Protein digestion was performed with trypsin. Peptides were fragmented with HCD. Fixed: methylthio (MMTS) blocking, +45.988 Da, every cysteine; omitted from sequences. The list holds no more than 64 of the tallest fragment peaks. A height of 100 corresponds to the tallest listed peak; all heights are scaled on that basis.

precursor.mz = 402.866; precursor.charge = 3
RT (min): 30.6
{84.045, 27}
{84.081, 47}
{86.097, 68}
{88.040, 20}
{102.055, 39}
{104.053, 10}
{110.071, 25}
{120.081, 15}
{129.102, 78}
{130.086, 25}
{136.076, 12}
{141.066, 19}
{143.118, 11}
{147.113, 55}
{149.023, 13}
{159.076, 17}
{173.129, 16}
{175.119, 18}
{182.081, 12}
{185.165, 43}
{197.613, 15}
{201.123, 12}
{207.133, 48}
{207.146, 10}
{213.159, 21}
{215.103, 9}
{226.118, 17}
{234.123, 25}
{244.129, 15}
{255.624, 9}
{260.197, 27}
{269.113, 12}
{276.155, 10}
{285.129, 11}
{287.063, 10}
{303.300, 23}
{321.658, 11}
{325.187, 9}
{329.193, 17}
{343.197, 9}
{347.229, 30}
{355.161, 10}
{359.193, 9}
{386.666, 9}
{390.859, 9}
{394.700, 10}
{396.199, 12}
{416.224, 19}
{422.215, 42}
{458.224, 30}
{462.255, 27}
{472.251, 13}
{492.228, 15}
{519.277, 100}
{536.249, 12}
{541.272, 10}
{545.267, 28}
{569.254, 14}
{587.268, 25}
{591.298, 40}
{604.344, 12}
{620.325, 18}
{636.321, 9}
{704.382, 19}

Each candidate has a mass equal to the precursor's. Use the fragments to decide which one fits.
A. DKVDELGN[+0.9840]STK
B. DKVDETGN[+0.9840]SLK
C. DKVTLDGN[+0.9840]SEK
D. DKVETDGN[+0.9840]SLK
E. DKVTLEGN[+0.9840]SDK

DKVDETGN[+0.9840]SLK, option B. b and y ion matches: 6 for A, 10 for B, 4 for C, 7 for D and 3 for E.

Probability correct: 0.99
Matched peaks:
ion	m/z
y5	519.277
y1-H2O	129.102
imm(L/I)	86.097
y1	147.113
imm(K-NH3)	84.081
imm(E)	102.055
y3	347.229
b4	458.224
y4	462.255
y2	260.197
imm(E-H2O)	84.045
b5	587.268
y1-NH3	130.086
a1	88.040
y6	620.325
b2-H2O	226.118
b2	244.129
b5-H2O	569.254
b5-H2O(2+)	285.129
b3	343.197
b3-H2O	325.187